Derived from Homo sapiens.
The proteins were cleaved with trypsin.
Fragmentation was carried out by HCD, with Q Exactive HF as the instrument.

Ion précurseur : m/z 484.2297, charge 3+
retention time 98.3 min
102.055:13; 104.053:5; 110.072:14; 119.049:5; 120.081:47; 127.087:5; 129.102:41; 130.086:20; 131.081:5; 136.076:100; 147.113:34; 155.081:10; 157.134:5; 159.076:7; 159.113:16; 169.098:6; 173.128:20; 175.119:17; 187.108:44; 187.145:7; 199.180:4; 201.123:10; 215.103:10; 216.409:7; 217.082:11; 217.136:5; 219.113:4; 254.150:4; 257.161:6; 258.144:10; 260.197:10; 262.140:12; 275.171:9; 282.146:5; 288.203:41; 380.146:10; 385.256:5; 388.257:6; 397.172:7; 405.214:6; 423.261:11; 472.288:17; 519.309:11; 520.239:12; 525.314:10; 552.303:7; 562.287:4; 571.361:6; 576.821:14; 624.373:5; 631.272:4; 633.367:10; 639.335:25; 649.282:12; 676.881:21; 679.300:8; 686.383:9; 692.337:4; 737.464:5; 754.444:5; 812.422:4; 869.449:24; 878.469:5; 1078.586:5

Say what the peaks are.
102.055: immonium E
120.081: immonium F
129.102: y1-H2O
130.086: y1-NH3
136.076: immonium Y
147.113: y1
260.197: y2
380.146: internal EYS
405.214: b3
423.261: y3
520.239: b4
552.303: y4
631.272: b5-H2O
639.335: y5
649.282: b5

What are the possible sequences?
KFEDEYSEYLK - 0.99

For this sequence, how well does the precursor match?
theoretical_mz=484.2294; error=+0.6 ppm.